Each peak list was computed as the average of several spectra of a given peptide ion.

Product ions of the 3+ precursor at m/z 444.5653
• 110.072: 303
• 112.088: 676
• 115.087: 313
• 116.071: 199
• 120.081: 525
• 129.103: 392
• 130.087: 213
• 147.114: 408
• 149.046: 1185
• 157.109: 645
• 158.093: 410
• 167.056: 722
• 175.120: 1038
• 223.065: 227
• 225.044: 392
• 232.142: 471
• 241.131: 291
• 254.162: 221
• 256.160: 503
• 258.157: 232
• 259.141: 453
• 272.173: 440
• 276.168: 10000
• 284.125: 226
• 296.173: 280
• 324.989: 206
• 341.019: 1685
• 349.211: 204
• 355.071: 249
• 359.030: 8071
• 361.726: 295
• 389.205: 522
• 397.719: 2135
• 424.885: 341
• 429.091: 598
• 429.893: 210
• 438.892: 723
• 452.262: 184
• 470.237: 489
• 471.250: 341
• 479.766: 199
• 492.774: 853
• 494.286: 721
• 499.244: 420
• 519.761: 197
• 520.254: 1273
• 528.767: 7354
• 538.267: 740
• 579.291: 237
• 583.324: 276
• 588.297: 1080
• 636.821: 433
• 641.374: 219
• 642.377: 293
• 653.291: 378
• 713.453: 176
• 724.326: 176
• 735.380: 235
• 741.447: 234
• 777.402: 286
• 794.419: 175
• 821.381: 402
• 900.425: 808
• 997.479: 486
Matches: {"RPTRPADFDTR": 0.99}
Modified residues: none
Elemental formula: C56H90N20O18
Explained intensity: 58%
Bonds covered: 9 of 10
Stretches of unproven order: T3-R4
Identified fragments: 276.168 is y2+, 528.767 is b9++, 397.719 is b7++, 520.254 is y4-H2O+, 588.297 is y10++, 175.120 is y1+, 538.267 is y4+, 438.892 is prec-NH3+++, 494.286 is b4-NH3+, 112.088 is immonium R-NH3, 157.109 is y1-H2O+, 120.081 is immonium F, 389.205 is b7-NH3++, 256.160 is b4++, 259.141 is y2-NH3+, 158.093 is y1-NH3+, 821.381 is y7+, 653.291 is y5+, 471.250 is b8++, 777.402 is b7-NH3+, 296.173 is b5-NH3++, 579.291 is b10++, 258.157 is y2-H2O+, 284.125 is PAD internal, 254.162 is b2+, 519.761 is b9-H2O++, 452.262 is PTRP internal, 724.326 is y6+

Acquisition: The origin of the sample is Escherichia coli. Method used for fragmentation: HCD.